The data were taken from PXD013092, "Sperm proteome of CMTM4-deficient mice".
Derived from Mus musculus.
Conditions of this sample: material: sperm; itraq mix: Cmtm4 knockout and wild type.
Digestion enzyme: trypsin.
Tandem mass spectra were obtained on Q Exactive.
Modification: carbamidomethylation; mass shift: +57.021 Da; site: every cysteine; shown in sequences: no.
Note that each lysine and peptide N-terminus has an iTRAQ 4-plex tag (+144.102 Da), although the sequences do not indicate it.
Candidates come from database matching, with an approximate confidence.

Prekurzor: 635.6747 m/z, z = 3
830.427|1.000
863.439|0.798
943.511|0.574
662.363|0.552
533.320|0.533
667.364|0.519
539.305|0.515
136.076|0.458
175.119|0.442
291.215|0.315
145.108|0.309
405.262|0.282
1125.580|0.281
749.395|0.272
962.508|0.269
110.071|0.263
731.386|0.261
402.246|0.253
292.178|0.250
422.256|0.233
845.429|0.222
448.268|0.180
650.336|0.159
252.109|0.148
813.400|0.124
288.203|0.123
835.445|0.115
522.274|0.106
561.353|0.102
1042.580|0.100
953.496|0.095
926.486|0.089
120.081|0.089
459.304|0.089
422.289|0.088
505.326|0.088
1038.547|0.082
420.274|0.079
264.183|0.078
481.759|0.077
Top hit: FLQESNVLYQHNLR (99%)
PTMs: only the fixed ones
Calculated mass: 1904.0026 Da
Share of listed intensity explained: 85%
Source protein: Signal transducer and activator of transcription 3 (Stat3, P42227)
Labelled peaks: 175.119 -> y(1), 288.203 -> y(2), 402.246 -> y(3), 539.305 -> y(4), 667.364 -> y(5), 830.427 -> y(6), 943.511 -> y(7), 1042.580 -> y(8), 292.178 -> b(1), 405.262 -> b(2), 533.320 -> b(3), 662.363 -> b(4), 749.395 -> b(5), 863.439 -> b(6), 962.508 -> b(7), 522.274 -> y(4)-NH3, 650.336 -> y(5)-NH3, 813.400 -> y(6)-NH3, 926.486 -> y(7)-NH3, 731.386 -> b(5)-H2O, 845.429 -> b(6)-H2O, 264.183 -> a(1), 505.326 -> a(3), 835.445 -> a(6), 252.109 -> int. HN, 110.071 -> immonium H, 120.081 -> immonium F, 136.076 -> immonium Y, 145.108 -> whole tag